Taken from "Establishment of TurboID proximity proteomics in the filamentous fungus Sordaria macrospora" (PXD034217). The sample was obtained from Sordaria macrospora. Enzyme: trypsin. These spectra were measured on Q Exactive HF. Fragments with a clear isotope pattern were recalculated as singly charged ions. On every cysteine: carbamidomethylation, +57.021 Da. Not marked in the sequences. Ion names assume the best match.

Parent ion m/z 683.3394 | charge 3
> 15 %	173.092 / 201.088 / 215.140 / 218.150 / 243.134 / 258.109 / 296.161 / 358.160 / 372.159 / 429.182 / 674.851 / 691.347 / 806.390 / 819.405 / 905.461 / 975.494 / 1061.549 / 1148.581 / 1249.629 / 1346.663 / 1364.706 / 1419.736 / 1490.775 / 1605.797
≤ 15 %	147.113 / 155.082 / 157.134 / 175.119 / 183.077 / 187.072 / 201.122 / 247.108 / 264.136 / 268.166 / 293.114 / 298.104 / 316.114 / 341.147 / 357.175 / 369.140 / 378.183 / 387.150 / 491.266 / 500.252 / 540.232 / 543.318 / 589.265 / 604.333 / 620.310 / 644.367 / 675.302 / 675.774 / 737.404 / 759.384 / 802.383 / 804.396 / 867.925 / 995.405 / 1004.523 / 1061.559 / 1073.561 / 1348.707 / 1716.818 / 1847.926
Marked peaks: {"1249.629": "y12", "1148.581": "y11", "905.461": "y8", "1605.797": "y16", "806.390": "y7", "1419.736": "y14", "1061.549": "y10", "201.088": "b2", "258.109": "int(DAA)", "173.092": "a2", "1490.775": "y15", "243.134": "int(LE)", "674.851": "y13 2+", "358.160": "int(LED)", "215.140": "int(LE-CO)", "296.161": "b3-H2O", "218.150": "y2", "183.077": "b2-H2O", "867.925": "y17 2+", "1004.523": "y9", "604.333": "y5", "387.150": "int(EDAA)", "1716.818": "y17-H2O", "147.113": "y1", "298.104": "int(EDA-H2O)", "540.232": "b5-H2O", "187.072": "int(DA)", "316.114": "int(EDA)", "1348.707": "y13", "1847.926": "y18", "357.175": "int(DAAV)", "201.122": "y2-NH3"}
Sequence: EALEDAAVTSGVVSDKEEAK
Estimated probability: 99%
Molecular formula: C85H142N22O36
Calculated monoisotopic mass: 2046.9957 Da
Error: +0.3 ppm
Matched intensity: 61%
Bonds covered: 15 of 19
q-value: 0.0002
Protein's organism: Sordaria macrospora
Observed mass: 2046.996 Da
Order not shown by the fragments: E1-A2, S14-D15, K16-E18